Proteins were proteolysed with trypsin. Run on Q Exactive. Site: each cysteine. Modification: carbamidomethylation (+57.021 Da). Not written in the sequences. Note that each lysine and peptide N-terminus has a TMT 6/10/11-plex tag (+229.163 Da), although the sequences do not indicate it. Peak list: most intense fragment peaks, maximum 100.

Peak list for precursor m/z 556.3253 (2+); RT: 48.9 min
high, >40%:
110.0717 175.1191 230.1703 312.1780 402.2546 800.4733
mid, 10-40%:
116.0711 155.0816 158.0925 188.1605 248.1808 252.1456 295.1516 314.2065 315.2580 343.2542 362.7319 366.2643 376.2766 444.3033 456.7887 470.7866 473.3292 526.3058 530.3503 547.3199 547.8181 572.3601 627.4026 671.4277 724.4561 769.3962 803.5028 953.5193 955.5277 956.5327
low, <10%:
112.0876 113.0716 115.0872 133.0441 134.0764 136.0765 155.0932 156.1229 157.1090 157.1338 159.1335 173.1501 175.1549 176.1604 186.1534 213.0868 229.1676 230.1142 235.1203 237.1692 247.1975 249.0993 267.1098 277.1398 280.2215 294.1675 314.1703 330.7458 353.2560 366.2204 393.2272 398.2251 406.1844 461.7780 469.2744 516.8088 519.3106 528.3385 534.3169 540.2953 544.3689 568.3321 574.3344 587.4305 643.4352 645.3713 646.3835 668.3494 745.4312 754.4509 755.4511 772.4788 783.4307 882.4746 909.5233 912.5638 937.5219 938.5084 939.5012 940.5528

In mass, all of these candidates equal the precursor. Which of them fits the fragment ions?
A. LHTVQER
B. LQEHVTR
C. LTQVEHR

Candidate C: LTQVEHR.

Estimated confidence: 98%
Matched peaks:
y1	175.12
y2	312.18
y4	540.30
y5	668.35
y6	769.40
b1	343.25
b2	444.30
b3	572.36
b4	671.43
b5	800.47
b6	937.52
b6^2	469.27
y1-H2O	157.11
y1-NH3	158.09
y2-H2O	294.17
y2-NH3	295.15
a1	315.26
a3	544.37
a4	643.44
a5	772.48
prec-H2O^2	547.32
prec-NH3^2	547.82
H immonium	110.07
R-NH3 immonium	112.09
tag ion	230.17